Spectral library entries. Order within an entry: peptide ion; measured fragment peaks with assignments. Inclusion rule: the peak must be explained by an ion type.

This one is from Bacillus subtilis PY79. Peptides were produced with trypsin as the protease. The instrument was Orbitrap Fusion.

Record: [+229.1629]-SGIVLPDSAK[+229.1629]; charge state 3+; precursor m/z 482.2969
746.427 | 37 <y5+>
728.416 | 8 <y5-H2O+>
699.462 | 18 <b5+>
671.467 | 6 <a5+>
649.374 | 44 <y4+>
631.363 | 8 <y4-H2O+>
586.378 | 100 <b4+>
558.383 | 18 <a4+>
534.346 | 56 <y3+>
487.309 | 100 <b3+>
459.314 | 34 <a3+>
447.314 | 25 <y2+>
376.276 | 45 <y1+>
374.224 | 22 <b2+>
373.717 | 6 <y5++>
317.203 | 4 <b1+>
300.120 | 4 <PDS internal>
230.170 | 34 <intact tag>
213.087 | 13 <PD internal>
185.092 | 10 <PD-CO internal>
Estimated confidence: confident

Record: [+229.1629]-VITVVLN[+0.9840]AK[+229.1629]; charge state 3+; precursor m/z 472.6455
741.509 | 37 <b5+>
713.514 | 4 <a5+>
675.426 | 25 <y4+>
657.415 | 5 <y4-H2O+>
642.441 | 95 <b4+>
624.430 | 37 <b4-H2O+>
614.446 | 16 <a4+>
562.341 | 95 <y3+>
545.316 | 8 <y3-NH3+>
544.330 | 5 <y3-H2O+>
543.372 | 100 <b3+>
525.361 | 43 <b3-H2O+>
515.377 | 4 <a3+>
447.314 | 73 <y2+>
442.324 | 27 <b2+>
376.277 | 49 <y1+>
329.240 | 24 <b1+>
301.245 | 9 <a1+>
230.171 | 40 <intact tag>
Estimated confidence: confident

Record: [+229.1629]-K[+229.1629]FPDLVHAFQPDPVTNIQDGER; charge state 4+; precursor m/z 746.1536
1854.030 | 6 <b12+>
1641.951 | 12 <b10+>
1513.897 | 10 <b9+>
1366.829 | 37 <b8+>
1340.648 | 5 <y12+>
1295.792 | 60 <b7+>
1267.797 | 16 <a7+>
1158.731 | 100 <b6+>
1130.735 | 19 <a6+>
1128.566 | 32 <y10+>
1059.663 | 44 <b5+>
946.579 | 48 <b4+>
932.446 | 20 <y8+>
831.399 | 6 <y7+>
717.355 | 4 <y6+>
604.271 | 4 <y5+>
361.184 | 16 <y3+>
230.171 | 35 <intact tag>
197.129 | 4 <PV internal>
175.119 | 8 <y1+>
169.134 | 7 <PV-CO internal>
120.081 | 9 <imm F>
110.072 | 31 <imm H>
Estimated confidence: confident